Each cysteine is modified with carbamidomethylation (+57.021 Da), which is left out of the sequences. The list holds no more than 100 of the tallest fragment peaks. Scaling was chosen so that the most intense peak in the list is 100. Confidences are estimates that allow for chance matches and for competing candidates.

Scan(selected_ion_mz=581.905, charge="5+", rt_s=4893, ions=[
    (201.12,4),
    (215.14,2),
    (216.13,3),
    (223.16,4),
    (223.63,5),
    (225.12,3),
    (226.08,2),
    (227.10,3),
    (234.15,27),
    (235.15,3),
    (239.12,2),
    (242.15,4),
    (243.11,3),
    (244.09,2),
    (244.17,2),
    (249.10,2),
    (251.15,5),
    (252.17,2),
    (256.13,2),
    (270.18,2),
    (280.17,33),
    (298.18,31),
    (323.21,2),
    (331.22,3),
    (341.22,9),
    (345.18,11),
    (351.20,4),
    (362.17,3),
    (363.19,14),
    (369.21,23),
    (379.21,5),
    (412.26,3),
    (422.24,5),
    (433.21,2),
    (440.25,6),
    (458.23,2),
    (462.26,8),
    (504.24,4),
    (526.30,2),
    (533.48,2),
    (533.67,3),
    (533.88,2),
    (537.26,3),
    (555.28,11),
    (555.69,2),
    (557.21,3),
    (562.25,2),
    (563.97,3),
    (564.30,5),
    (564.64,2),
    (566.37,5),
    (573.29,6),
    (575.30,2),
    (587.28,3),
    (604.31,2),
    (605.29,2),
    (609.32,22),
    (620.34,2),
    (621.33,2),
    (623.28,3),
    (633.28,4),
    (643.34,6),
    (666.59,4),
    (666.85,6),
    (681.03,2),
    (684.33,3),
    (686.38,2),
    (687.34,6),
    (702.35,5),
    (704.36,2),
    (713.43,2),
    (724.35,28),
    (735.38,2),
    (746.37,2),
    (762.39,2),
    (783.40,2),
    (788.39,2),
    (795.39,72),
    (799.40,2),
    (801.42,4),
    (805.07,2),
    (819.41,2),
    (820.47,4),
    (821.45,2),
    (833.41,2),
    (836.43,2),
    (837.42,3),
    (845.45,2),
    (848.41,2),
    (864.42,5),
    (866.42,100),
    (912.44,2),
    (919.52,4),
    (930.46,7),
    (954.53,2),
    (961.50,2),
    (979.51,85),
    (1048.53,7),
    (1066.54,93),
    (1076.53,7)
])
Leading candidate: LQHLENELTHDIITK[Acetyl]FLENEDRR
Confidence: very weak, 30%
Also possible: nothing close
Measured neutral mass: 2904.489 Da
Peak labels: 331.22 y2, 223.63 y3(2+), 564.30 y13(3+), 762.39 y18(3+), 533.67 y21(5+), 242.15 b2, 379.21 b3, 621.33 b5, 735.38 b6, 864.42 b7, 837.42 y13-NH3(2+), 225.12 b2-NH3, 604.31 b5-NH3, 979.51 b16-NH3(2+), 533.88 y21(5+) iso1

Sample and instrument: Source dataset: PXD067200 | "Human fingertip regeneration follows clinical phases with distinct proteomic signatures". Origin (species): Homo sapiens. Experimental condition: material: wound fluid; clinical group: fingertip amputation wound; treatment: silicone finger cap. Proteins were proteolysed with trypsin. Spectrometer: Q Exactive HF.